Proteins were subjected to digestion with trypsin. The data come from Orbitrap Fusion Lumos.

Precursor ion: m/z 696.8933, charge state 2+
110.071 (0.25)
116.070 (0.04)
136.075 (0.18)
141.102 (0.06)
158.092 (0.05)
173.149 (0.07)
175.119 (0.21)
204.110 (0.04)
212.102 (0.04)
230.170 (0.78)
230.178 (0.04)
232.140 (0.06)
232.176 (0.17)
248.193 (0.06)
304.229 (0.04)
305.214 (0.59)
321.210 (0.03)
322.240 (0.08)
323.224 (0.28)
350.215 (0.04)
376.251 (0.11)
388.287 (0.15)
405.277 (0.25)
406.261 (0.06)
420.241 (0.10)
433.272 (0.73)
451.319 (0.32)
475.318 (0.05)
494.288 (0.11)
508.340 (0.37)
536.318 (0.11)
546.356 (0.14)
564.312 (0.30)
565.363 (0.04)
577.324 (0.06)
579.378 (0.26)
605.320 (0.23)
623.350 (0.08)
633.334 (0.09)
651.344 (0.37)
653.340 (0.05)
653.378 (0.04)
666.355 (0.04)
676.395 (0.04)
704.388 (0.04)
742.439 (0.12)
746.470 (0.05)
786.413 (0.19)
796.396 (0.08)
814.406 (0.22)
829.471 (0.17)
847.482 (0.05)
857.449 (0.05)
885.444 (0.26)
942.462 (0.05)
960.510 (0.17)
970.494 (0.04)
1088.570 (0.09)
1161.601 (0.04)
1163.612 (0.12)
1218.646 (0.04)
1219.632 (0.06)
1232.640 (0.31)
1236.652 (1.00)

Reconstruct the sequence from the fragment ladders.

The precursor has m/z 696.8933 and charge 2+, which gives a neutral mass of 1391.772 Da.

y ladder as read from the C-terminus, with water plus a proton (19.018) as the base:
y1 451.319: +432.301 = K(+304.21)
y2 508.340: +57.021 = G
y3 579.378: +71.038 = A
y4 742.439: +163.061 = Y
y5 829.471: +87.032 = S
y6 960.510: +131.039 = M
Spacing between the final y ion and MH+: 432.27 = Q with the terminal +304.21

Start at 1.007 (a proton) and follow the b series from the N-terminus:
b1 433.272: +432.265 = Q with the terminal +304.21
b2 564.312: +131.040 = M
b3 651.344: +87.032 = S
b4 814.406: +163.062 = Y
b5 885.444: +71.038 = A
b6 942.462: +57.018 = G
What remains between the final b ion and the whole peptide (MH+, less water)? 432.31 = K(+304.21)

Peptide matched to the spectrum: [TMTpro]-QMSYAGK[TMTpro], computed mass 1391.773 Da.

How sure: 99%
Annotation: 451.319 y(1) | 508.340 y(2) | 579.378 y(3) | 742.439 y(4) | 829.471 y(5) | 960.510 y(6) | 433.272 b(1) | 564.312 b(2) | 651.344 b(3) | 814.406 b(4) | 885.444 b(5) | 942.462 b(6) | 633.334 b(3)-18 | 796.396 b(4)-18 | 405.277 a(1) | 536.318 a(2) | 623.350 a(3) | 786.413 a(4) | 857.449 a(5) | 136.075 immonium Y | 305.214 whole tag